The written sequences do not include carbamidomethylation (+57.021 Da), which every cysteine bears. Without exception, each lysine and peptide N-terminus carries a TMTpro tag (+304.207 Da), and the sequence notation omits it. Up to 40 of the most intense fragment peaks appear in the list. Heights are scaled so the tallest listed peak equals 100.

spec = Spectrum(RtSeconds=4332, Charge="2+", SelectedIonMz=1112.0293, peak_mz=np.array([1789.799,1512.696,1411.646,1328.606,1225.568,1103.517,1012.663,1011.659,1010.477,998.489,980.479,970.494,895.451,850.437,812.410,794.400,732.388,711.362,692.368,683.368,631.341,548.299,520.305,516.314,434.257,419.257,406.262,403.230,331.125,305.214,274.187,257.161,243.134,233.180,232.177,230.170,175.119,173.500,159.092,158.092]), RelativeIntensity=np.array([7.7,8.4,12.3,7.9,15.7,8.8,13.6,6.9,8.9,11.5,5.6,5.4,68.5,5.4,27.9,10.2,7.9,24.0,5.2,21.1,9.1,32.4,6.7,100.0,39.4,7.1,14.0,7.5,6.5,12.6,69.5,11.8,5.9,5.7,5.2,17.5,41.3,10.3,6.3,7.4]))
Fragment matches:
175.119 → y1 +R
274.187 → y2 +V
403.230 → y3 +E
516.314 → y4 +L
631.341 → y5 +D
732.388 → y6 +T
895.451 → y7 +Y
1010.477 → y8 +D
1225.568 → y10 +SQ
1411.646 → y11 +W
1512.696 → y12 +T
1789.799 → y14 +NY
434.257 → b1 +E
548.299 → b2 +N
711.362 → b3 +Y
812.410 → b4 +T
998.489 → b5 +W
1328.606 → b8 +SQD
158.092 → y1-NH3
257.161 → y2-NH3
794.400 → b4-H2O
980.479 → b5-H2O
406.262 → a1
520.305 → a2
683.368 → a3
970.494 → a5
1103.517 → parent-NH3^2
243.134 → internal LE
331.125 → internal SQD
159.092 → imm. W
305.214 → cleaved tag
What it could be:
* ENYTWSQDYTDLEVR - 0.99
Modified residues: only the fixed ones | Chemical formula: C92[13C]7H144N22[15N]2O34 | Calculated monoisotopic mass: 2222.0452 Da | Error: -0.5 ppm | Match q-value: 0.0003 | Observed mass: 2222.044 Da | Order not shown by the fragments: S6-Q7

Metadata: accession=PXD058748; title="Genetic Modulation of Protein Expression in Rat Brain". The sample was obtained from Rattus norvegicus. Recorded for this sample: material: whole brain. The digestion used trypsin. Fragment spectra were generated by HCD and measured on Orbitrap Fusion.